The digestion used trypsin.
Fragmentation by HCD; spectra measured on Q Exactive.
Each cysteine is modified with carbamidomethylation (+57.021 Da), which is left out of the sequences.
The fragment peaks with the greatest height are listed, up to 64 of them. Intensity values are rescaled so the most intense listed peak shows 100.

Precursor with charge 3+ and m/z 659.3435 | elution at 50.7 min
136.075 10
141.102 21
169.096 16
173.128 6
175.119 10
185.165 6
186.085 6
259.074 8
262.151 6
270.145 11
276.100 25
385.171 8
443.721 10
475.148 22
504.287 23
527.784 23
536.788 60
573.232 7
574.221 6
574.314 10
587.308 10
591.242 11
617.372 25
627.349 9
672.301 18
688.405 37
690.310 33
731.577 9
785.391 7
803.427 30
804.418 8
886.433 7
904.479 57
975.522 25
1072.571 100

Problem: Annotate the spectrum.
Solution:
- y1, 175.119
- y2, 262.151
- y3, 504.287
- y4, 617.372
- y5, 688.405
- y6, 803.427
- y7, 904.479
- y8, 975.522
- y9, 1072.571
- y9^2, 536.788
- y10^2, 587.308
- b2, 276.100
- b5, 591.242
- b6, 690.310
- y9-18^2, 527.784
- b2-17, 259.074
- b4-17, 475.148
- b5-18, 573.232
- b5-17, 574.221
- b6-18, 672.301
- b7-18, 785.391
- b8-18, 886.433
- int. PA-28, 141.102
- int. PA, 169.096
- int. TPA, 270.145
- int. PATD, 385.171

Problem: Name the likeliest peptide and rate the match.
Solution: QM(ox)TDVVLTPATDALK(gg)SR, near certain

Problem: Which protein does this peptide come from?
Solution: Nuclear pore complex protein Nup93 (Nup93, Q8BJ71), residues 229 to 245.

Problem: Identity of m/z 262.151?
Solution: The annotation at m/z 262.151 is y2, which stands for the last 2 residues (SR), charge 1+.